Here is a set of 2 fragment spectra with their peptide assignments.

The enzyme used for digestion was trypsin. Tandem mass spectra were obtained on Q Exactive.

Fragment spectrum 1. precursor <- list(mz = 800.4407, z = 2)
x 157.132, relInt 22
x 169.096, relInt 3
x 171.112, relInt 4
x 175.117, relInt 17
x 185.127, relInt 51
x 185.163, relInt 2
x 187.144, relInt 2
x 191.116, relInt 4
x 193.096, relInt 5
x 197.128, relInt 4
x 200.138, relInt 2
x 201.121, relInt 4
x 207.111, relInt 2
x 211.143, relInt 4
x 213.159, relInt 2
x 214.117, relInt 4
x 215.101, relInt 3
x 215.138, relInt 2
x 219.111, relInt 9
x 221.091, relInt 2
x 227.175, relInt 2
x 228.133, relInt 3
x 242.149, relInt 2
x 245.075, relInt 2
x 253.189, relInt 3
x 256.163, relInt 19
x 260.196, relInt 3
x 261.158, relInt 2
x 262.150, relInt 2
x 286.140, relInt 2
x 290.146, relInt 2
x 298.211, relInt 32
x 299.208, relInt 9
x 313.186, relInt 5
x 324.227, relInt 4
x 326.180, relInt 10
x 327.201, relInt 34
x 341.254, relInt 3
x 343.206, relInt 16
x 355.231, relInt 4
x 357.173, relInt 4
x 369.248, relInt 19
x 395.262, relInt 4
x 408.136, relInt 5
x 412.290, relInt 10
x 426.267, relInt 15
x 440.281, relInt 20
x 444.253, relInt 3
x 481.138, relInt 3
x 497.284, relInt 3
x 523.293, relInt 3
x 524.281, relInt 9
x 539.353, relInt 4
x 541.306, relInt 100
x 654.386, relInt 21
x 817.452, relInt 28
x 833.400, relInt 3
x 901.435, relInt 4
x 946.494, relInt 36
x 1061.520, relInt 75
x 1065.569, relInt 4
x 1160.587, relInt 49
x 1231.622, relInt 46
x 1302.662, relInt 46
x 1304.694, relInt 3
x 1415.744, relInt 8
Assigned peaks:
y5 541.306
y9 1061.520
b2 185.127
y10 1160.587
y12 1302.662
y11 1231.622
b3 298.211
y7 817.452
a2 157.132
b5 440.281
b4 369.248
internal IAA 256.163
y1 175.117
y3 343.206
a5 412.290
y3-NH3 326.180
y5-NH3 524.281
y13 1415.744
internal DEY 408.136
b6 539.353
internal IP 211.143
internal AAVD 357.173
internal IAAV 355.231
internal AV 171.112
a4 341.254
y4 444.253
y5-H2O 523.293
internal VD 215.101
internal PA 169.096
internal AAV 242.149
internal LI 227.175
internal AVD 286.140
internal DE 245.075
Proposed peptide: ALIAAVDEYIPTPAR
Est. probability: 99%
Lower-ranked matches: none
Formula: C73H118N18O22

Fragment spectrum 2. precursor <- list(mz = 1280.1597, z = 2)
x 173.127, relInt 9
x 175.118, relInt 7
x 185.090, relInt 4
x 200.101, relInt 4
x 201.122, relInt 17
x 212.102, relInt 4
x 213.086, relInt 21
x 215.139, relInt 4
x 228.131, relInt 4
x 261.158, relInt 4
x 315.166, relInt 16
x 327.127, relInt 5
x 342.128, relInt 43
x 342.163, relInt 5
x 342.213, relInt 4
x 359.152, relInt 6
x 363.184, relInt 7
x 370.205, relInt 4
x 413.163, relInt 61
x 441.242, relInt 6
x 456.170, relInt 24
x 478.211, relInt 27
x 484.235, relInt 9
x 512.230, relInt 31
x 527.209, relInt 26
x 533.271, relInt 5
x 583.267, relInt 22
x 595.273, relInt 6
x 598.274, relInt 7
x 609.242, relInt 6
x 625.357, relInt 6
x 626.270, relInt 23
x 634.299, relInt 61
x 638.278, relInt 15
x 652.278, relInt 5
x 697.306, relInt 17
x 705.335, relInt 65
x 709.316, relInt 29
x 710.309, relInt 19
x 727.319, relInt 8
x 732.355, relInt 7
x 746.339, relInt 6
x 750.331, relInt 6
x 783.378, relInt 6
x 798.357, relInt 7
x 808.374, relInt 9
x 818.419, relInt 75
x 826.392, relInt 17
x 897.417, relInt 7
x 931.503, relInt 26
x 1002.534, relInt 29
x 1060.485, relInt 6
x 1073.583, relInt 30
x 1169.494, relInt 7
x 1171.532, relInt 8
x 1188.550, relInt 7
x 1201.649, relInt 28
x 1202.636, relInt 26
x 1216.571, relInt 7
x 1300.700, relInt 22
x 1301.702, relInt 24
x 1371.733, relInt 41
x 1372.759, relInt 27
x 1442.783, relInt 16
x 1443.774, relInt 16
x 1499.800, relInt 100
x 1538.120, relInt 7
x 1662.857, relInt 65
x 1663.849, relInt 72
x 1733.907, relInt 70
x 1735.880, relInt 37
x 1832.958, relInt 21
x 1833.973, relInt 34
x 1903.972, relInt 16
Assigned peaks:
y16 1499.800
y8 818.419
y17 M+1 1663.849
y18 1733.907
y17 1662.857
y7 705.335
y6 634.299
internal PDEA 413.163
internal PDE 342.128
y14 1371.733
y19 M+1 1833.973
internal PDEAV 512.230
y11 1073.583
b7-H2O 709.316
y10 1002.534
y12 1201.649
y4 478.211
y9 931.503
internal NPDE 456.170
y13 M+1 1301.702
y13 1300.700
internal PDEAVA 583.267
internal PD 213.086
y19 1832.958
b2 201.122
b8 826.392
y20 1903.972
y15 M+1 1443.774
y15 1442.783
b3 315.166
b6-H2O 638.278
a2 173.127
b8-H2O 808.374
b12-NH3 1171.532
b7 727.319
b9 897.417
b12 1188.550
y3 363.184
b10 1060.485
internal GVDS 359.152
internal NPD 327.127
internal AAVQ 370.205
internal IN 228.131
internal QA 200.101
internal PD-CO 185.090
internal NP 212.102
Proposed peptide: SINPDEAVAYGAAVQAAILAGVDSEK
Est. probability: 90%
Lower-ranked matches: none
Formula: C111H179N29O40